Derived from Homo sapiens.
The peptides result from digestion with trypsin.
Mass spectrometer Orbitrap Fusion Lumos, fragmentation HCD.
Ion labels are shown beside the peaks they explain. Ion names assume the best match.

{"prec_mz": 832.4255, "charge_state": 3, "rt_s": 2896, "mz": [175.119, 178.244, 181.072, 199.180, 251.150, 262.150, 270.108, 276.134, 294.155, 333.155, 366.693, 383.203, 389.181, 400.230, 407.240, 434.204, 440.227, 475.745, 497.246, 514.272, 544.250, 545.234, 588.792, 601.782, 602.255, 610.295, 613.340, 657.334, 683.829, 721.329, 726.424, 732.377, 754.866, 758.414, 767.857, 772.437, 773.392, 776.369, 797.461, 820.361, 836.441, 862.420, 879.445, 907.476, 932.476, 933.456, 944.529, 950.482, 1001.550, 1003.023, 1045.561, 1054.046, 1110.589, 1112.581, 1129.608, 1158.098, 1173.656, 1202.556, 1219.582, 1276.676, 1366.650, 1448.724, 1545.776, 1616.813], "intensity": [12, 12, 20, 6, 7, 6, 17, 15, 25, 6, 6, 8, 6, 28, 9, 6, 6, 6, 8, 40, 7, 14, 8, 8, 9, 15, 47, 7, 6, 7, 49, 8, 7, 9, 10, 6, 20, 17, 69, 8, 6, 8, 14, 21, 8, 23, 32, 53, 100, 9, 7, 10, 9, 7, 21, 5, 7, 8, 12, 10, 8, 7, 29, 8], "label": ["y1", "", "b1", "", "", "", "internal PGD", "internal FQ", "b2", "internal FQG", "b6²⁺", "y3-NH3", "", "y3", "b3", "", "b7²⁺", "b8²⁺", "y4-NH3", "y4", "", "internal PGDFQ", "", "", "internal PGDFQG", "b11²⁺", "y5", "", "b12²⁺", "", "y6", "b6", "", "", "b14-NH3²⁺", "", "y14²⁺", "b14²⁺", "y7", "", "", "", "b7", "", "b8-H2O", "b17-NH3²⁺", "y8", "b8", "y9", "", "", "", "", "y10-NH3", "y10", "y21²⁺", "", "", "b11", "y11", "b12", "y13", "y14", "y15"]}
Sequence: [+43.0058]-HLISTHFAPGDFQGFALVNPQR
Chance of being right: 85%
Modified residues: carbamylation on the N-terminus; Formula: C114H167N33O31; Theoretical neutral mass: 2494.2506 Da; From protein: Basement membrane-specific heparan sulfate proteoglycan core protein (HSPG2, P98160); Position in protein: 1342-1363; Order not shown by the fragments: S4-H6, G10-D11, P20-Q21